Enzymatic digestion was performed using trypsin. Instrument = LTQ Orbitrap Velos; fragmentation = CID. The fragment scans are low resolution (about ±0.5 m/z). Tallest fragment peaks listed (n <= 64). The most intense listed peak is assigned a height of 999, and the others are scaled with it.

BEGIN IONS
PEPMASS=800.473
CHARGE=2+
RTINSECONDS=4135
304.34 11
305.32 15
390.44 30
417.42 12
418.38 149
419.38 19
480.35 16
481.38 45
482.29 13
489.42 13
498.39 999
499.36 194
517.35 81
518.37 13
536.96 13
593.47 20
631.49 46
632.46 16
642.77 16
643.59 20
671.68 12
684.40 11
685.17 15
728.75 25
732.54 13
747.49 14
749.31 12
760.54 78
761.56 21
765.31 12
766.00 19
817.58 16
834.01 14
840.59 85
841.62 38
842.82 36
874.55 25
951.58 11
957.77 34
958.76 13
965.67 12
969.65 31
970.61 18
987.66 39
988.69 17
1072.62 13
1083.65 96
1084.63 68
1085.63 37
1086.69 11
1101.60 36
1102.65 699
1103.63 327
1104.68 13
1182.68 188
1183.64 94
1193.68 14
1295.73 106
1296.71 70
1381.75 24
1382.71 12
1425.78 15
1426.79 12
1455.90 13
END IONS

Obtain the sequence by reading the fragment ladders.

With a charge of 2+, the precursor at m/z 800.473 amounts to 1598.931 Da as a neutral molecule.

Take water plus a proton (19.018) as the start and read the y series from the C-terminus:
y 498.39: +479.37 = a gap that this step does not resolve
y 840.59: +342.20 = tentatively R + W, order unknown
y 1083.65: +243.06 = tentatively D + Q, or E + N, or G + W, or R + S, order unknown
y 1182.68: +99.03 = V
Going from the last y ion to the whole peptide (MH+): 417.26 = L/I with the terminal +304.21

b-ion ladder, read starting at the N-terminus, from a single proton (1.007):
b1 418.38: +417.37 = L/I with the terminal +304.21
b2 517.35: +98.97 = V
b3 631.49: +114.14 = N
b4 760.54: +129.05 = E
b 874.55: +114.01 = a mass that would fit N, or G + G
b 987.66: +113.11 = L/I
b 1102.65: +114.99 = D
Last b ion to MH+ minus water: 479.28 = a gap that this step does not resolve

Together the steps give (+304.21)-LVNE[114.01 Da]LD[479.37 Da], with each open stretch written as its mass. Each L may be isoleucine.

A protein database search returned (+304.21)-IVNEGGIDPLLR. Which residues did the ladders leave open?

114.01 Da is GG, whose residues add up to 114.043.
479.37 Da is PLLR, whose residues add up to 479.322.
The whole peptide comes to 1598.930 Da, against 1598.931 measured.

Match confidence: confident, 99%
Ions assigned:
ion	m/z
y4	498.39
b8	1102.65
b8 iso1	1103.63
y11	1182.68
b1	418.38
b10-NH3	1295.73
y10	1083.65
y11 iso1	1183.64
y8	840.59
b2	517.35
b4	760.54
b10-NH3 iso1	1296.71
b3	631.49
y4-NH3	481.38
b7	987.66
y8 iso1	841.62
a1	390.44
b6	874.55
b4 iso1	761.56
b1 iso1	419.38
b7 iso1	988.69
b3 iso1	632.46
y4-NH3 iso1	482.29
b2 iso1	518.37